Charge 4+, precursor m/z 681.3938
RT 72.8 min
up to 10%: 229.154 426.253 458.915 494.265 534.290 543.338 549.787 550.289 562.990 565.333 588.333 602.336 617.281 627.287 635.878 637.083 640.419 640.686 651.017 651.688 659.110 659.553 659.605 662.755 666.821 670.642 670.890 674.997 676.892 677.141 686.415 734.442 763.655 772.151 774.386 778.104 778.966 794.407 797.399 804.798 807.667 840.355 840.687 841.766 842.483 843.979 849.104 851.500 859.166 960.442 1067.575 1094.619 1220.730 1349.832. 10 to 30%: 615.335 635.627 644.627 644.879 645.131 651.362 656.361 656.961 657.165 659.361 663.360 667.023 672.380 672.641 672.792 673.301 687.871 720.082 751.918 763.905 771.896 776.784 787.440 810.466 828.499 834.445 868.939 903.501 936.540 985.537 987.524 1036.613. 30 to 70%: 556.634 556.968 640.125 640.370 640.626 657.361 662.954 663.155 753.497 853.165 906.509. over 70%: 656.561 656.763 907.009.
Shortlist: {"TAVRLVLPGELAKHAVSEGTKAVTKF": "99%"}
Mods: none
Chemical formula: C123H208N34O35
Explained intensity: 24%
Bonds covered: 13 of 25
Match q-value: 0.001
Measured neutral mass: 2721.546 Da
Annotation: 426.253 (y8²⁺), 458.915 (y13³⁺), 534.290 (y10²⁺), 562.990 (y16³⁺), 565.333 (y5), 640.419 (b6), 657.361 (y19³⁺), 676.892 (parent-H2O⁴⁺), 677.141 (parent-NH3⁴⁺), 687.871 (y13²⁺), 720.082 (b21³⁺), 734.442 (b14-H2O²⁺), 751.918 (y14²⁺), 753.497 (b7), 776.784 (b23³⁺), 778.966 (b15²⁺), 787.440 (y15²⁺), 810.466 (b24³⁺), 828.499 (b16²⁺), 843.979 (y16²⁺), 851.500 (y8), 853.165 (b25³⁺), 936.540 (b18²⁺), 985.537 (y19²⁺), 1036.613 (b10), 1067.575 (y10), 1220.730 (b12)

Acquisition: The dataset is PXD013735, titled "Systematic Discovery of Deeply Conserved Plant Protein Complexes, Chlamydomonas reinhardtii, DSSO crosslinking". The sample was sourced from Chlamydomonas reinhardtii. Co-fractionation and crosslinking mass spectrometry to discover conserved protein complexes in Chlamydomonas reinhardtii. A native cell extract was separated by size exclusion chromatography. Each fraction was crosslinked with DSSO and digested with trypsin or chymotrypsin, and each digest was run twice. Sample details: run type: fraction series; strain: UTEX 90; material: whole-cell native extract; treatment: DSSO crosslinking (0.5 mM, 1 hour); extract: size exclusion chromatography fraction of native extract; fraction: SEC fraction 19. The protease used was chymotrypsin. Instrument used: Orbitrap Fusion Lumos. Fragmentation used: CID.